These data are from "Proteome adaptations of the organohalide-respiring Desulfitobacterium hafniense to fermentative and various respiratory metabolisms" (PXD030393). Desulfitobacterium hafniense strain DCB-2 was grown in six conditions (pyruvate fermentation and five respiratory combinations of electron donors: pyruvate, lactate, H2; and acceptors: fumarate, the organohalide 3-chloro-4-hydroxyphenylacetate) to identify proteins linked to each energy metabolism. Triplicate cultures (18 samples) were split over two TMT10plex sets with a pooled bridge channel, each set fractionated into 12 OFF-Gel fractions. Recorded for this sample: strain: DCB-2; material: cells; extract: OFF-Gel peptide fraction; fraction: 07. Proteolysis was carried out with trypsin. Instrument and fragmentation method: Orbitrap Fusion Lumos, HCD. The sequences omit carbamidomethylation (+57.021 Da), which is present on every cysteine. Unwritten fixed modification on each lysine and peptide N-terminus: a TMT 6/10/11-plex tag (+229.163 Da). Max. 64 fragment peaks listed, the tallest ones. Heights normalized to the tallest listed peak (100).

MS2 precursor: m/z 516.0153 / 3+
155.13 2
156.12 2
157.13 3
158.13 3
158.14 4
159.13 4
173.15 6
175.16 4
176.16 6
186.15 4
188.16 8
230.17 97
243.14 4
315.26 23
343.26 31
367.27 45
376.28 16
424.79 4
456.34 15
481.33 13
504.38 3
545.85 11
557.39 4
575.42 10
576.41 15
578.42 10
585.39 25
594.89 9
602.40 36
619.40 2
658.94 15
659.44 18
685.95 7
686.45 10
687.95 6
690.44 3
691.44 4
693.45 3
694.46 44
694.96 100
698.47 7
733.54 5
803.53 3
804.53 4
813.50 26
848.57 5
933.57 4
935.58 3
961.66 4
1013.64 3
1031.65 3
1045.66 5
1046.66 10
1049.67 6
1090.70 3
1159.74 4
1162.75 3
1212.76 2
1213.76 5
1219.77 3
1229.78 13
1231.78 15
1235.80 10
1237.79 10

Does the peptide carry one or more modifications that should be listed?
No modification to report.

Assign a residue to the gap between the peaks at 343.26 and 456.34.
That is a gap of 113.08, so it matches leucine or isoleucine (L/I) (residue mass 113.08).

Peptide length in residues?
The peptide is 7 residues long.

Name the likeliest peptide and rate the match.
ILEIDKK
Est. probability: 99%
Competing matches: none in contention

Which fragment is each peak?
230.17: intact tag, 367.27: y2^2+, 602.40: y6^2+, 343.26: b1, 813.50: b5, 585.39: b3, 315.26: a1, 376.28: y1, 456.34: b2, 481.33: y4^2+, 545.85: y5^2+, 698.47: b4, 848.57: y3, 733.54: y2, 557.39: a3, 424.79: y3^2+, 961.66: y4, 1090.70: y5